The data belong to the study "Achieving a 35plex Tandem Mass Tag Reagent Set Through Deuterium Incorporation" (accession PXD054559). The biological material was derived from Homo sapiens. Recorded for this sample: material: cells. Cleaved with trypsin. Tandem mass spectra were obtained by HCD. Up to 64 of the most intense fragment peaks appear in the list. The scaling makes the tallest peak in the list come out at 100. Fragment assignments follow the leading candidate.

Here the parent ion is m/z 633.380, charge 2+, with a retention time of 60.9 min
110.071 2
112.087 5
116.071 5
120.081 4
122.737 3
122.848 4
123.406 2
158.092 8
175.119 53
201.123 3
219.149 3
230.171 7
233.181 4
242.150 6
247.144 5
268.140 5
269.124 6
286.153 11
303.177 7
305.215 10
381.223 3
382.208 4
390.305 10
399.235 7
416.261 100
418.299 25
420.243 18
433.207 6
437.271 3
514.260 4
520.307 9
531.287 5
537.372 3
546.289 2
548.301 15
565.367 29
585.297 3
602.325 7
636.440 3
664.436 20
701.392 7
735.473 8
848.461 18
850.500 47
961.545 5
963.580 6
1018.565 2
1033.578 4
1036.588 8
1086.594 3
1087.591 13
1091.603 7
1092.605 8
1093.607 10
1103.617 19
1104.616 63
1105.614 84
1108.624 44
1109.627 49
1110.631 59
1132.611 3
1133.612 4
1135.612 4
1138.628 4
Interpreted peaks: 175.119 (y(1)); 303.177 (y(2)); 416.261 (y(3)); 531.287 (y(4)); 602.325 (y(5)); 701.392 (y(6)); 848.461 (y(7)); 418.299 (b(1)); 565.367 (b(2)); 664.436 (b(3)); 735.473 (b(4)); 850.500 (b(5)); 963.580 (b(6)); 158.092 (y(1)-NH3); 286.153 (y(2)-NH3); 399.235 (y(3)-NH3); 514.260 (y(4)-NH3); 585.297 (y(5)-NH3); 390.305 (a(1)); 537.372 (a(2)); 636.440 (a(3)); 219.149 (internal-FV-CO); 242.150 (internal-LQ); 247.144 (internal-FV); 433.207 (internal-FVAD); 112.087 (imm. R-NH3); 120.081 (imm. F); 305.215 (cleaved tag)
Call: (tmtpro)-LFVADLQR [0.99]
Mods: a TMTpro tag on the N-terminus
Matched intensity: 46%
Backbone bonds with an ion: 7 of 7
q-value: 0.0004
Protein match: Histone acetyltransferase KAT2A (KAT2A, Q92830)
Observed mass: 1264.745 Da